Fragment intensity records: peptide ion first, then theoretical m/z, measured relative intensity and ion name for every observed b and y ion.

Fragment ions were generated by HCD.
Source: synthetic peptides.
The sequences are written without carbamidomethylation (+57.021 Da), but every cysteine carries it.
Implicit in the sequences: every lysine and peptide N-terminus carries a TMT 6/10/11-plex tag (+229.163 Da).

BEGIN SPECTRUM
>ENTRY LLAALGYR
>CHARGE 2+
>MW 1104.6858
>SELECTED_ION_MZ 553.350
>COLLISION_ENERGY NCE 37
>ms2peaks
(175.1190,0.480) y1
(338.1823,0.030) y2
(343.2543,0.430) b1
(395.2037,0.070) y3
(456.3383,0.290) b2
(508.2878,0.070) y4
(527.3754,0.490) b3
(579.3250,0.140) y5
(598.4125,1.000) b4
(650.3621,0.370) y6
(711.4966,0.420) b5
(763.4461,0.730) y7
(768.5181,0.800) b6
END SPECTRUM

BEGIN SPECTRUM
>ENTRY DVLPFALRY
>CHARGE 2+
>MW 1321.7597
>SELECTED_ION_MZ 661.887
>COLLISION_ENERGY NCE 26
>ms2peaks
(182.0812,0.030) y1
(338.1823,0.030) y2
(345.1971,0.360) b1
(444.2656,0.280) b2
(451.2664,0.030) y3
(557.3496,0.760) b3
(571.3502,1.000) b8^2
(766.4246,0.540) y6
(801.4708,0.280) b5
(872.5079,0.420) b6
(879.5087,0.290) y7
(978.5771,0.320) y8
(985.5920,0.170) b7
END SPECTRUM

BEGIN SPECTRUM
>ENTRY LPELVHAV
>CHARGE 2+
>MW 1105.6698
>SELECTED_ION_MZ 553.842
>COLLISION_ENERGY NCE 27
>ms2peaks
(189.1234,0.020) y2
(326.1823,0.320) y3
(343.2543,0.080) b1
(425.2507,0.030) y4
(459.7841,1.000) b6^2
(495.3027,0.680) b7^2
(538.3348,0.020) y5
(569.3496,0.060) b3
(682.4337,0.140) b4
(764.4301,0.030) y7
(781.5021,0.540) b5
(918.5610,0.010) b6
END SPECTRUM

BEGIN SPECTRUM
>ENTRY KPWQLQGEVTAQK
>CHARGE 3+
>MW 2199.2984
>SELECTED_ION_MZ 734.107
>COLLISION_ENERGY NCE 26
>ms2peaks
(252.6708,0.010) y2^2
(288.1894,0.010) y3^2
(294.2177,0.130) b1^2
(338.7132,0.020) y4^2
(376.2757,0.230) y1
(388.2474,0.020) y5^2
(435.7837,0.070) b3^2
(481.2794,0.010) y7^2
(499.8130,0.450) b4^2
(504.3343,0.280) y2
(545.3087,0.020) y8^2
(556.3550,0.420) b5^2
(575.3714,0.360) y3
(587.4281,0.290) b1
(601.8508,0.030) y9^2
(620.3843,0.740) b6^2
(648.8951,0.220) b7^2
(676.4191,0.720) y4
(713.4164,1.000) b8^2
(762.9506,0.680) b9^2
(775.4875,0.320) y5
(807.4460,0.110) y12^2
(813.4744,0.330) b10^2
(848.9930,0.140) b11^2
(870.5602,0.030) b3
(904.5301,0.090) y6
(913.0223,0.100) b12^2
(961.5516,0.420) y7
(998.6188,0.070) b4
(1089.6101,0.170) y8
(1111.7029,0.060) b5
(1202.6942,0.090) y9
(1239.7614,0.030) b6
(1330.7528,0.020) y10
(1425.8254,0.020) b8
(1524.8939,0.020) b9
(1613.8849,0.050) y12
END SPECTRUM

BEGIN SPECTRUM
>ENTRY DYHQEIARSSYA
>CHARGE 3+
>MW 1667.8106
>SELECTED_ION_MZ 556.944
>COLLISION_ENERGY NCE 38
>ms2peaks
(253.1183,0.070) y2
(323.1633,0.180) b3^2
(345.1971,1.000) b1
(387.1926,0.310) b4^2
(451.7139,0.220) b5^2
(508.2605,0.900) b2
(543.7745,0.020) b7^2
(583.2834,0.060) y5
(621.8251,0.020) b8^2
(645.3194,0.350) b3
(654.3206,0.190) y6
(665.3411,0.010) b9^2
(708.8571,0.020) b10^2
(767.4046,0.220) y7
(773.3780,0.020) b4
(896.4472,0.230) y8
(902.4205,0.020) b5
(1024.5059,0.110) y9
END SPECTRUM

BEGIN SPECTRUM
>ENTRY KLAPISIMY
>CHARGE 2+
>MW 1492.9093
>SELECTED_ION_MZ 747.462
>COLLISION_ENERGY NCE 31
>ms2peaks
(182.0812,0.020) y1
(313.1216,0.100) y2
(434.8047,0.040) b4^2
(491.3467,0.240) b5^2
(534.8627,1.000) b6^2
(587.4281,0.040) b1
(591.4047,0.730) b7^2
(656.9250,0.330) b8^2
(700.5121,0.040) b2
(723.3746,0.020) y6
(771.5493,0.120) b3
(981.6861,0.040) b5
(1068.7181,0.090) b6
(1181.8022,0.060) b7
END SPECTRUM

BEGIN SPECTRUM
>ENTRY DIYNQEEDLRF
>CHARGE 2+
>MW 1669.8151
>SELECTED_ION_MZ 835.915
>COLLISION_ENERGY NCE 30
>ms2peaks
(322.1874,0.040) y2
(345.1971,0.280) b1
(435.2714,1.000) y3
(458.2812,0.160) b2
(550.2984,0.050) y4
(621.3445,0.100) b3
(679.3409,0.050) y5
(735.3875,0.070) b4
(753.3753,0.120) b10^2
(808.3835,0.020) y6
(863.4460,0.060) b5
(936.4421,0.010) y7
(992.4886,0.050) b6
(1050.4851,0.030) y8
(1121.5312,0.040) b7
(1213.5483,0.050) y9
(1236.5582,0.280) b8
(1326.6324,0.060) y10
(1349.6422,0.010) b9
END SPECTRUM

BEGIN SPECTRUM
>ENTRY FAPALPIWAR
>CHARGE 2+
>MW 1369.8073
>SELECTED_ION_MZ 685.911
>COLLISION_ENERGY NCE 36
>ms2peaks
(175.1190,0.610) y1
(377.2386,0.540) b1
(448.2757,0.530) b2
(545.3285,0.090) b3
(616.3656,0.300) b4
(642.3722,0.240) y5
(729.4497,0.730) b5
(826.5024,0.110) b6
(923.5461,1.000) y8
(939.5865,0.230) b7
(994.5833,0.700) y9
(1196.7029,0.120) b9
END SPECTRUM

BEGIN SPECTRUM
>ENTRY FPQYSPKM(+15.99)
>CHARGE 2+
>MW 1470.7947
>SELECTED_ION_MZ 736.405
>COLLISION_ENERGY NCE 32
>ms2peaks
(166.0532,0.040) y1
(377.2386,1.000) b1
(474.2914,0.030) b2
(523.3112,0.010) y2
(548.2889,0.120) y7^2
(602.3500,0.140) b3
(620.3639,0.190) y3
(653.8817,0.240) b7^2
(707.3959,0.110) y4
(765.4133,0.110) b4
(852.4453,0.150) b5
(870.4592,0.080) y5
(998.5178,0.020) y6
(1095.5706,0.320) y7
END SPECTRUM

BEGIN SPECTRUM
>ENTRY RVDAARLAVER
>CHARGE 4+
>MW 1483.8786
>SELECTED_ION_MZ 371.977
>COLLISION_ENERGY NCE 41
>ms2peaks
(175.1190,1.000) y1
(193.6393,0.160) b1^2
(243.1735,0.010) b2^2
(300.1855,0.220) b6^3
(300.6870,0.970) b3^2
(304.1616,0.250) y2
(336.2055,0.170) b4^2
(337.8802,0.030) b7^3
(361.5592,0.060) b8^3
(371.7241,0.150) b5^2
(372.2298,0.250) y6^2
(386.2713,0.040) b1
(394.5821,0.010) b9^3
(403.2299,0.340) y3
(407.7483,0.120) y7^2
(437.5963,0.030) b10^3
(443.2669,0.490) y8^2
(449.7747,0.050) b6^2
(474.2671,0.500) y4
(500.7803,0.170) y9^2
(541.8352,0.030) b8^2
(550.3146,0.070) y10^2
(587.3511,0.230) y5
(600.3667,0.060) b3
(671.4038,0.040) b4
(742.4409,0.050) b5
(743.4523,0.020) y6
END SPECTRUM

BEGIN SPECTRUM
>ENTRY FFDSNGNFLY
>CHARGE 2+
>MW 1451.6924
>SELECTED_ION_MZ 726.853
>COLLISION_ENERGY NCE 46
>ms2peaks
(182.0812,0.070) y1
(295.1652,0.030) y2
(377.2386,0.510) b1
(524.3070,0.350) b2
(639.3340,1.000) b3
(726.3660,0.270) b4
(840.4089,0.250) b5
(897.4304,0.280) b6
(1011.4733,0.240) b7
END SPECTRUM

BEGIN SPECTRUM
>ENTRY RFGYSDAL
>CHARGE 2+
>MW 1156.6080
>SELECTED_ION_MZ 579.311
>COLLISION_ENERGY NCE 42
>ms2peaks
(132.1019,0.180) y1
(203.1390,0.090) y2
(377.2159,0.030) b4^2
(386.2713,0.050) b1
(420.7319,0.070) b5^2
(478.2454,1.000) b6^2
(513.7639,0.050) b7^2
(590.3612,0.020) b3
(753.4245,0.020) b4
(840.4565,0.020) b5
(955.4835,0.110) b6
END SPECTRUM

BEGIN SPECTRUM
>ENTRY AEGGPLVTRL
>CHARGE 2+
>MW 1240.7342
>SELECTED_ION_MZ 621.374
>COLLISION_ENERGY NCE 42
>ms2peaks
(132.1019,0.020) y1
(288.2030,0.070) y2
(301.2073,0.290) b1
(389.2507,0.060) y3
(430.2499,0.240) b2
(487.2714,0.120) b3
(544.2928,1.000) b4
(555.8271,0.130) b9^2
(641.3456,0.110) b5
(698.4559,0.040) y6
(754.4297,0.700) b6
(812.4988,0.270) y8
(853.4981,0.180) b7
(941.5414,0.110) y9
(954.5458,0.080) b8
END SPECTRUM

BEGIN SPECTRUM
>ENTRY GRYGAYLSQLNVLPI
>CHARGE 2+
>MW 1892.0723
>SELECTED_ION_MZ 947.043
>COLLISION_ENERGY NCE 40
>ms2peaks
(229.1547,0.580) y2
(287.1917,0.020) b1
(443.2928,0.040) b2
(505.7847,0.060) b7^2
(549.3007,0.100) b8^2
(613.3300,0.750) b9^2
(669.8720,0.410) b10^2
(726.8935,1.000) b11^2
(776.4277,0.080) b12^2
(897.4780,0.020) b6
(1010.5621,0.040) b7
(1097.5941,0.060) b8
(1225.6527,0.060) b9
(1452.7797,0.050) b11
END SPECTRUM